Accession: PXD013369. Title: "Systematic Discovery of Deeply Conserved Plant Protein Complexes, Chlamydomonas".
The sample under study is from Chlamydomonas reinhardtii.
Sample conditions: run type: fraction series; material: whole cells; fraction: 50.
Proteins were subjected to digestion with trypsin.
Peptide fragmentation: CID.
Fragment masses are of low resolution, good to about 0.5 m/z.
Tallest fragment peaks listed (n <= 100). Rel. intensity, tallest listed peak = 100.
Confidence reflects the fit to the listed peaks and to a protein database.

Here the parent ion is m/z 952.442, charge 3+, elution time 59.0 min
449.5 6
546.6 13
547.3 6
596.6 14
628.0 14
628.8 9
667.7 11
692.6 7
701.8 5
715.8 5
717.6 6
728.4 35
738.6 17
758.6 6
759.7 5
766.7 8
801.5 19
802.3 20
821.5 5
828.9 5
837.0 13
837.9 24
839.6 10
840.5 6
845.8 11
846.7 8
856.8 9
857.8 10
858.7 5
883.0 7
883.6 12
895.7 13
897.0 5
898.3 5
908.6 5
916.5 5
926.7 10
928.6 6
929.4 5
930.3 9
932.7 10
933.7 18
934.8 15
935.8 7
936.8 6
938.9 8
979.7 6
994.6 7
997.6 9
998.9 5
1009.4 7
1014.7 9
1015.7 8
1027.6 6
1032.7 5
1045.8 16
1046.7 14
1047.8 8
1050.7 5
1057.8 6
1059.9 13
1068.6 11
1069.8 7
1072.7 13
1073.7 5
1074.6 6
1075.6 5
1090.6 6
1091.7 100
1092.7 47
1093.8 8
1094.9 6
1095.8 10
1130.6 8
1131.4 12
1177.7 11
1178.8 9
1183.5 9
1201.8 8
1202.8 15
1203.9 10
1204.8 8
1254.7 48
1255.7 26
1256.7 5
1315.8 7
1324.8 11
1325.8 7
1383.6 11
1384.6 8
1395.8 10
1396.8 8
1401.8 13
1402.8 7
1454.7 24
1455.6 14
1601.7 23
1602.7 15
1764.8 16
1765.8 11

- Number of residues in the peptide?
  Residues: 27.

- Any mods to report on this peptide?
  None.

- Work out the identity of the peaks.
  y10 at 1091.7 | y10 M+1 at 1092.7 | b15 at 1454.7 | b16 or y14 at 1601.7 | y14(2+) or b16(2+) at 801.5 | b7 at 738.6 | b17 at 1764.8 | b20(2+) at 1045.8 | y5 at 596.6 | b13(2+) or y11(2+) at 628.0 | b15 M+1 at 1455.6 | y15(2+) at 837.0 | y8 at 895.7 | y10(2+) at 546.6 | y12 at 1401.8 | y20(2+) at 1059.9 | b14 at 1383.6 | b11 at 1068.6 | b17 M+1 at 1765.8 | b8 at 839.6 | b9 at 926.7 | b12 at 1183.5 | y17(2+) at 930.3 | b10 at 997.6 | b22(2+) at 1130.6 | y7 at 766.7 | b14 M+1 at 1384.6 | y19(2+) at 1009.4 | b11 M+1 at 1069.8 | y12 M+1 at 1402.8 | b17(2+) at 883.0 | y9 at 994.6 | y4 at 449.5 | y10-17 at 1074.6 | b8 M+1 at 840.5 | b10-18 at 979.7 | b8-18 at 821.5 | y10-17 M+1 at 1075.6 | b9-18 at 908.6

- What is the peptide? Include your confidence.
  SGSMEFVTSAADAEAFYPVEVAFTSNK - 99%

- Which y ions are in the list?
  y4, y5, y7, y8, y9, y10, y12, y15, y17, y19 and y20.

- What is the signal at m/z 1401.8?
  The ion y12 accounts for m/z 1401.8: the last 12 residues (FYPVEVAFTSNK), charge 1+.